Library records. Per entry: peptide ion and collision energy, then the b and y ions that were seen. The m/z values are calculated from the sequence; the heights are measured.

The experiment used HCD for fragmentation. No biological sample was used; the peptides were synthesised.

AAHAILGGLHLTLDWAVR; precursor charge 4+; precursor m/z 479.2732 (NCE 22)
<peaks>
(173.116;40) <y3^2>
(175.119;70) <y1>
(266.156;190) <y4^2>
(274.187;400) <y2>
(280.140;40) <b3>
(289.176;20) <b6^2>
(323.669;50) <y5^2>
(345.224;719) <y3>
(351.178;70) <b4>
(461.930;40) <b14^3>
(464.262;150) <b5>
(471.269;50) <b10^2>
(523.956;10) <b15^3>
(527.811;80) <b11^2>
(531.304;330) <y4>
(555.806;20) <y9^2>
(577.346;70) <b6>
(578.335;400) <b12^2>
(634.367;10) <b7>
(634.877;140) <b13^2>
(646.331;110) <y5>
(669.370;210) <y12^2>
(692.391;999) <b14^2>
(725.912;30) <y13^2>
(785.430;70) <b15^2>
(804.473;10) <b9>
</peaks>

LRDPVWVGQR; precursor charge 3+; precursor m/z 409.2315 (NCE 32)
<peaks>
(175.119;300) <y1>
(193.113;70) <b3^2>
(230.137;40) <y4^2>
(270.192;200) <b2>
(303.178;60) <y2>
(323.177;20) <y5^2>
(360.199;999) <y3>
(384.214;40) <b6^2>
(385.219;450) <b3>
(459.267;739) <y4>
(482.272;270) <b4>
(581.341;659) <b5>
(645.347;519) <y5>
(767.420;200) <b6>
</peaks>

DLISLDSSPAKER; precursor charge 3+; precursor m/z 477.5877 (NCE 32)
<peaks>
(175.119;130) <y1>
(229.118;689) <b2>
(300.677;200) <y5^2>
(304.162;50) <y2>
(342.202;60) <b3>
(344.193;80) <y6^2>
(387.709;180) <y7^2>
(429.234;80) <b4>
(432.257;50) <y3>
(445.222;370) <y8^2>
(501.764;400) <y9^2>
(503.294;60) <y4>
(545.280;999) <y10^2>
(600.346;709) <y5>
(601.822;320) <y11^2>
(687.378;230) <y6>
(774.410;400) <y7>
(889.437;629) <y8>
(1002.521;110) <y9>
(1089.553;90) <y10>
</peaks>

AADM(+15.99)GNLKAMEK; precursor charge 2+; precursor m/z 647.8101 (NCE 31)
<peaks>
(143.081;390) <b2>
(147.113;999) <y1>
(258.108;629) <b3>
(276.155;340) <y2>
(405.144;140) <b4>
(407.196;300) <y3>
(445.742;80) <y8^2>
(478.233;559) <y4>
(519.260;699) <y9^2>
(576.208;120) <b6>
(576.773;909) <y10^2>
(606.328;280) <y5>
(612.292;480) <y11^2>
(689.292;130) <b7>
(719.412;200) <y6>
(817.387;60) <b8>
(833.455;130) <y7>
(888.424;110) <b9>
(890.476;739) <y8>
(1019.465;240) <b10>
(1037.512;819) <y9>
(1148.507;180) <b11>
(1152.539;170) <y10>
</peaks>

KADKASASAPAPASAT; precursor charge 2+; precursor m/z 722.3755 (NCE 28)
<peaks>
(120.066;30) <y1>
(191.103;30) <y2>
(200.139;10) <b2>
(278.135;50) <y3>
(315.166;40) <b3>
(415.722;20) <b9^2>
(443.261;40) <b4>
(446.225;869) <y5>
(464.248;50) <b10^2>
(499.767;200) <b11^2>
(514.298;50) <b5>
(517.262;40) <y6>
(548.293;160) <b12^2>
(583.812;310) <b13^2>
(601.330;50) <b6>
(614.314;310) <y7>
(627.328;310) <b14^2>
(662.846;430) <b15^2>
(672.367;100) <b7>
(685.352;80) <y8>
(759.400;110) <b8>
(772.384;20) <y9>
(830.437;450) <b9>
(843.421;10) <y10>
(927.489;50) <b10>
(930.453;10) <y11>
(998.527;999) <b11>
(1129.585;20) <y13>
(1166.616;100) <b13>
(1253.648;20) <b14>
(1315.649;20) <y15>
</peaks>

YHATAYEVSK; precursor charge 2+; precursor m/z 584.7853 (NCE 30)
<peaks>
(147.113;90) <y1>
(234.145;220) <y2>
(301.130;999) <b2>
(333.213;120) <y3>
(354.161;10) <b6^2>
(372.167;220) <b3>
(462.256;40) <y4>
(473.214;30) <b4>
(503.254;699) <y9^2>
(544.251;50) <b5>
(625.319;60) <y5>
(696.356;80) <y6>
(707.315;30) <b6>
(797.404;280) <y7>
(836.357;130) <b7>
(868.441;859) <y8>
(935.426;60) <b8>
(1005.500;20) <y9>
(1022.458;20) <b9>
</peaks>

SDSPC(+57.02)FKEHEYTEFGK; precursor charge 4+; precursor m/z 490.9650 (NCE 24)
<peaks>
(203.066;180) <b2>
(204.134;10) <y2>
(290.098;10) <b3>
(351.203;30) <y3>
(480.245;10) <y4>
(525.570;30) <y12^3>
(557.921;320) <y13^3>
(586.931;999) <y14^3>
(625.274;240) <y15^3>
(707.836;20) <y11^2>
(744.356;30) <y6>
(787.851;40) <y12^2>
(836.377;30) <y13^2>
(873.399;10) <y7>
</peaks>